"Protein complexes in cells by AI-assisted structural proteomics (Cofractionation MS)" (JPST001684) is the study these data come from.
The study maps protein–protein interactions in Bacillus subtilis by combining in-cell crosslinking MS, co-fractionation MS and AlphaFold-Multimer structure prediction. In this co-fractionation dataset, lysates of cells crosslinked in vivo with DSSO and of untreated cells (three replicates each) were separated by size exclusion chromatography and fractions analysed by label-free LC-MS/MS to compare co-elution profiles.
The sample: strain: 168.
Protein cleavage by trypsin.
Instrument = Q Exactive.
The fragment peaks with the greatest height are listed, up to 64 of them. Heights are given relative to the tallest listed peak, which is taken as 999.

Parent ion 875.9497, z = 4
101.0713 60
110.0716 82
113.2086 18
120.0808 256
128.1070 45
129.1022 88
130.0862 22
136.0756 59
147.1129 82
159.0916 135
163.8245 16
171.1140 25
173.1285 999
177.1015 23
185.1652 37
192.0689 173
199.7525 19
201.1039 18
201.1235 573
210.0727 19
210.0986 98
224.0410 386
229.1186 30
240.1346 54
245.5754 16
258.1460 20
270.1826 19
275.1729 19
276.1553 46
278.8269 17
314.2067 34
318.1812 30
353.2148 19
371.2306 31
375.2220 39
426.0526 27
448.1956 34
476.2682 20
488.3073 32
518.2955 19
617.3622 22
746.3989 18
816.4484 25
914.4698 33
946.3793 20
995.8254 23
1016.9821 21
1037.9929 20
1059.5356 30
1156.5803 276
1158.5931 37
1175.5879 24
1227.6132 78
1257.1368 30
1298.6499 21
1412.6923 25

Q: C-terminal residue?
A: Lysine, written K.

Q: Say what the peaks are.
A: 147.1129 [y1 +K], 276.1553 [y2 +E], 375.2220 [y3 +V], 488.3073 [y4 +I], 617.3622 [y5 +E], 816.4484 [y7 +AQ], 1059.5356 [y9 +DQ], 1156.5803 [y10 +P], 1227.6132 [y11 +A], 1298.6499 [y12 +A], 1412.6923 [y13 +N], 1257.1368 [y23++], 201.1235 [b2 +TV], 314.2067 [b3 +L], 371.2306 [b4 +G], 518.2955 [b5 +F], 129.1022 [y1-H2O], 130.0862 [y1-NH3], 258.1460 [y2-H2O], 353.2148 [b4-H2O], 173.1285 [a2], 171.1140 [internal-LG], 229.1186 [internal-DL], 240.1346 [internal-AAP], 270.1826 [internal-VLG], 318.1812 [internal-LGF], 448.1956 [internal-GFWG], 101.0713 [imm(Q)], 110.0716 [imm(H)], 120.0808 [imm(F)], 159.0916 [imm(W)]

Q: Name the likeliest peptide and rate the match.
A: TVLGFWGVQDLHTVVIEGHNAAPDQAQEIVEK
Estimated confidence: 0.99

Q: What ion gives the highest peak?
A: At m/z 173.1285: a2, corresponding to the first 2 residues (TV), charge 1+, minus CO.

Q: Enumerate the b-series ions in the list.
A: b2, b3, b4 and b5.

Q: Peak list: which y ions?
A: y1, y2, y3, y4, y5, y7, y9, y10, y11, y12, y13 and y23.